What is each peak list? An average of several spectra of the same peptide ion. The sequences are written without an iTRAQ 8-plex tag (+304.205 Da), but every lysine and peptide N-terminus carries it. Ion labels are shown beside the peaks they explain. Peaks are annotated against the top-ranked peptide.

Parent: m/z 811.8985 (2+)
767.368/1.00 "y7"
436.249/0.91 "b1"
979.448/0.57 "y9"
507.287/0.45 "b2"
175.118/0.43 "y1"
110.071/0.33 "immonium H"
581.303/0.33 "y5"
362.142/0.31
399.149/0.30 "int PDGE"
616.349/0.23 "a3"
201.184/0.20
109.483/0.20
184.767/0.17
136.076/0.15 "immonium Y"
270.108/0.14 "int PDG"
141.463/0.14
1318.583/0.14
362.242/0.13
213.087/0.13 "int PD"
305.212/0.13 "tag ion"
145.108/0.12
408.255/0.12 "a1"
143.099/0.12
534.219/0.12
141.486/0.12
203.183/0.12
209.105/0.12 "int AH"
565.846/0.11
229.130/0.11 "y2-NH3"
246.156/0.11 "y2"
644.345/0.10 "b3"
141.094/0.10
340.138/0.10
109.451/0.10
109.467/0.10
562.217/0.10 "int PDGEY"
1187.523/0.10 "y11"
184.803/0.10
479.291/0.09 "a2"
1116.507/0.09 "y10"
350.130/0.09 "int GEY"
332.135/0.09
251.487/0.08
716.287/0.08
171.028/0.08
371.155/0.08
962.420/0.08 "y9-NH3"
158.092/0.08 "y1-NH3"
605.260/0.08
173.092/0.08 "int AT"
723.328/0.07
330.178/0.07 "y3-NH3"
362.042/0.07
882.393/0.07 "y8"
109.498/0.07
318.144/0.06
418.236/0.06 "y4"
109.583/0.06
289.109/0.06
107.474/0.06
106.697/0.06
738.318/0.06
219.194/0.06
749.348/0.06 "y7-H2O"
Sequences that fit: {"MAHPDGEYATAR": "99%"}
Calculated monoisotopic mass: 1621.7825 Da | Explained intensity: 65%

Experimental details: The sample under study is from Arabidopsis thaliana. Fragment ions were generated by HCD.